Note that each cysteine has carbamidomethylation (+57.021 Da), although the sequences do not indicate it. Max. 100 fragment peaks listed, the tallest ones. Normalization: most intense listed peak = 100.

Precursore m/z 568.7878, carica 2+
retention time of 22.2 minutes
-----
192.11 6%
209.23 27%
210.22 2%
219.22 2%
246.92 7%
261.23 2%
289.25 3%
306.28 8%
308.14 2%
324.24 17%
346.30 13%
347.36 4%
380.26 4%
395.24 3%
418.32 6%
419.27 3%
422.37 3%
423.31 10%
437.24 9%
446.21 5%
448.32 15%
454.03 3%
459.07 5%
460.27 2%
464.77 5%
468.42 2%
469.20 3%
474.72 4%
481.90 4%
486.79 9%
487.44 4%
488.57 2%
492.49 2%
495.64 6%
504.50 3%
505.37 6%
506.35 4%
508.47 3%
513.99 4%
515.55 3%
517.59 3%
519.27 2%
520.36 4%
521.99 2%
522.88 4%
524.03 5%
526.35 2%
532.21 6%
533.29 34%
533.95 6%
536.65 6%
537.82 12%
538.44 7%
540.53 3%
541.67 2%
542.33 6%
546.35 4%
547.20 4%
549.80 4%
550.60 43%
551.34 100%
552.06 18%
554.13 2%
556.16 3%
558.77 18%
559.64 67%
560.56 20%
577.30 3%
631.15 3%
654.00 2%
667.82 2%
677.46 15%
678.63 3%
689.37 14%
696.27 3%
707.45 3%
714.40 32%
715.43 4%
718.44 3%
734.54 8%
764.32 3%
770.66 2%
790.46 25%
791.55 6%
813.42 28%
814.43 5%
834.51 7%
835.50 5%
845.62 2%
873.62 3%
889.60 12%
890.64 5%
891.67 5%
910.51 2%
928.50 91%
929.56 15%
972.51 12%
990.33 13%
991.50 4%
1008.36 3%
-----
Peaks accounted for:
209.23: b2
306.28: b3-H2O
324.24: b3
395.24: a4
423.31: b4
448.32: y4
533.29: y9^2
542.33: b5-H2O
559.64: prec-H2O^2
577.30: y5
689.37: b6
714.40: y6
715.43: y6 M+1
790.46: b7
791.55: b7 M+1
813.42: y7
814.43: y7 M+1
910.51: y8-H2O
928.50: y8
929.56: y8 M+1
972.51: b9-H2O
990.33: b9
991.50: b9 M+1
Possible sequences: {"AHDVHETTVK": 0.99}
Calculated monoisotopic mass: 1135.5622 Da
Error: -1.0 ppm
Matched intensity: 46%
Backbone bonds with an ion: 8 of 9
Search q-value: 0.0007

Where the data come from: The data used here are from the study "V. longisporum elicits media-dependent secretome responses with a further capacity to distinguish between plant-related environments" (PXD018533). The sample comes from Verticillium longisporum. Recorded for this sample: strain: Vl43; material: culture supernatant (exoproteome); medium: simulated xylem medium; time: 4 days in test medium after 4 days pre-culture. The digestion used trypsin. Fragmentation: CID; instrument: LTQ Orbitrap Velos. Fragment m/z values are accurate only to about 0.5.